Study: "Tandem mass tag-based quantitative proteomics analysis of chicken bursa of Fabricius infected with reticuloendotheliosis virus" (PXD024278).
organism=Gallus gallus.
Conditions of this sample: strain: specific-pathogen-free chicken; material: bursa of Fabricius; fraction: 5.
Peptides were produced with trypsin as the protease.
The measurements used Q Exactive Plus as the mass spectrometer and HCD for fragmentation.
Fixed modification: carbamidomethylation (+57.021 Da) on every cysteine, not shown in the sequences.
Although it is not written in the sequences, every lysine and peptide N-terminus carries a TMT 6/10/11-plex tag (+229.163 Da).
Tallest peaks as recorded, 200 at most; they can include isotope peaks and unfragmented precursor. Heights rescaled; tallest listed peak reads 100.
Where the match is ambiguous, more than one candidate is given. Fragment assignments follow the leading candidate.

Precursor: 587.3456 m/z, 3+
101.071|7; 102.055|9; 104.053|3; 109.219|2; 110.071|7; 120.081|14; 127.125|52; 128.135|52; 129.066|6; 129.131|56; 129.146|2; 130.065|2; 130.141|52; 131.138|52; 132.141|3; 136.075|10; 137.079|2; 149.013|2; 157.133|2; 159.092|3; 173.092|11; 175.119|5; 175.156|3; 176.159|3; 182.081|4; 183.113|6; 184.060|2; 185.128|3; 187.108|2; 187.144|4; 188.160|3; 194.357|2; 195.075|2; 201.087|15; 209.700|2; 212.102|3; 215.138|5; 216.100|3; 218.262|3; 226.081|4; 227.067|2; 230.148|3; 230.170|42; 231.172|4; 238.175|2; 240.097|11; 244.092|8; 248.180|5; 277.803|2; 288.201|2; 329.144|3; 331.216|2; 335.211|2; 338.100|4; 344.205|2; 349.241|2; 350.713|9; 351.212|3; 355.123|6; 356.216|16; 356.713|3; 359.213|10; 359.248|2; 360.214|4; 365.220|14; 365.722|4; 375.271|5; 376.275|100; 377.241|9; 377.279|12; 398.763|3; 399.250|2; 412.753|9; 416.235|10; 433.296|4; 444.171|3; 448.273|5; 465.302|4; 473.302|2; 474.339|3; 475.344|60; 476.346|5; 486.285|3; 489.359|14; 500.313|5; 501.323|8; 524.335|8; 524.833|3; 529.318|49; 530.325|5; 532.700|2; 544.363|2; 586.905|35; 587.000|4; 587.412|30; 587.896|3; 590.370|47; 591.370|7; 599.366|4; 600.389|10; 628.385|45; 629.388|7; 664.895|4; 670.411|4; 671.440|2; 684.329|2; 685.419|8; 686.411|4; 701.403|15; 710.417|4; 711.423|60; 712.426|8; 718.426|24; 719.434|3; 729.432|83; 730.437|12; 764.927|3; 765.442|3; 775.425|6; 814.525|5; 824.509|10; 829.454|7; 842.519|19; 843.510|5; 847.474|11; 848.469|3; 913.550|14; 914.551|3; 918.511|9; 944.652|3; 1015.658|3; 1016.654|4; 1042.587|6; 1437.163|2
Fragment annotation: y1 +K (376.275), y2 +V (475.344), y2^2 (238.175), y3 +D (590.370), y4 +Q (718.426), y5 +E (847.474), y6 +A (918.511), y11^2 (701.403), b1 +E (359.213), b2 +G (416.235), b3 +I (529.318), b4 +V (628.385), b5 +T (729.432), b6 +I (842.519), b7 +A (913.550), b8 +E (1042.587), y1-NH3 (359.248), y4-H2O^2 (350.713), y5-H2O (829.454), b5-H2O (711.423), b6-H2O (824.509), a1 (331.216), a3 (501.323), a4 (600.389), a6 (814.525), int IA-CO (157.133), int AE-CO (173.092), int IA (185.128), int TI-CO (187.144), int AE (201.087), int TI (215.138), int QD (244.092), int AEQ (329.144), int AEQD (444.171), immonium Q (101.071), immonium E (102.055), intact tag (230.170), reporter ion (127.125), reporter ion (128.135), reporter ion (129.131), reporter ion (129.146), reporter ion (130.141), reporter ion (131.138), reporter ion isotope (132.141), intact tag isotope (231.172), y4-H2O^2 isotope (351.212), b1 isotope (360.214), y1 isotope (377.279), y2 isotope (476.346), b3 isotope (530.325), y3 isotope (591.370), b4 isotope (629.388), b5-H2O isotope (712.426), y4 isotope (719.434), b5 isotope (730.437), b7 isotope (914.551)
Likeliest peptide: EGIVTIAEQDVK, firm
Elemental formula: C72[13C]8H136N16[15N]2O25
Theoretical neutral mass: 1759.0133 Da
Precursor error: +0.9 ppm
Bond coverage: 11 of 11
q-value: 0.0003
Order not shown by the fragments: none